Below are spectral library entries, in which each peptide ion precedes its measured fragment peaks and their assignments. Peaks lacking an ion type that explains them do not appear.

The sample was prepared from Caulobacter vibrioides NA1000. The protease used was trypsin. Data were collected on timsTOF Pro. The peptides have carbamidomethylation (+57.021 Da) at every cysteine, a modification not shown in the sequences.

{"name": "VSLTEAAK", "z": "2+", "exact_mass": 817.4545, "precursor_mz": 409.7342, "peak_list": [[719.392,999,"y7"],[701.381,126,"y7-18"],[632.359,416,"y6"],[614.345,47,"y6-18"],[519.279,450,"y5"],[502.251,181,"y5-17"],[501.262,47,"y5-18"],[431.212,54,"internal-SLTE"],[418.228,133,"y4"],[400.217,71,"y4-18"],[373.169,46,"internal-TEAA"],[302.132,110,"internal-TEA"],[289.184,140,"y3"]]}
Posterior probability: 99%

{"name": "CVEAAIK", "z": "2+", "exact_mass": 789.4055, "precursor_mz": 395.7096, "peak_list": [[630.382,220,"y6"],[531.310,999,"y5"],[514.282,89,"y5-17"],[513.306,391,"y5-18"],[442.175,236,"b4-18"],[402.273,373,"y4"],[389.145,168,"b3"],[387.194,88,"precursor-17(2+)"],[386.708,92,"precursor-18(2+)"],[371.195,133,"internal-VEAA"],[371.137,74,"b3-18"],[331.234,120,"y3"],[272.123,653,"internal-EAA"],[260.198,208,"y2"],[254.111,145,"internal-EAA-18"],[232.112,482,"a2"],[229.116,293,"internal-VE"]]}
Posterior probability: 98%

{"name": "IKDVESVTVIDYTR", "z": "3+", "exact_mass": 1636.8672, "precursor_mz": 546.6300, "peak_list": [[971.552,134,"b9"],[872.474,288,"b8"],[867.456,332,"y7"],[854.465,283,"b8-18"],[771.423,249,"b7"],[766.407,400,"y6"],[754.412,70,"b7-17"],[753.414,45,"b7-18"],[743.425,68,"a7"],[672.358,278,"b6"],[667.342,999,"y5"],[654.351,33,"b6-18"],[585.324,95,"b5"],[567.315,68,"b5-18"],[554.259,834,"y4"],[518.282,36,"y9-18(2+)"],[439.229,196,"y3"],[436.746,48,"b8(2+)"],[427.732,42,"b8-18(2+)"],[421.224,57,"y3-18"],[377.211,117,"b7-18(2+)"],[336.679,94,"b6(2+)"],[276.165,36,"y2"]]}
Posterior probability: 99%

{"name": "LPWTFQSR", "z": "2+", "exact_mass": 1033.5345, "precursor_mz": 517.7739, "peak_list": [[921.459,982,"y7"],[824.405,715,"y6"],[806.400,67,"y6-18"],[638.323,999,"y5"],[520.253,24,"y4-17"],[480.262,29,"b4-18"],[452.222,31,"y7-18(2+)"],[404.197,98,"y6-17(2+)"],[390.207,132,"y3"],[373.184,35,"y3-17"],[284.138,71,"internal-PW"]]}
Posterior probability: 95%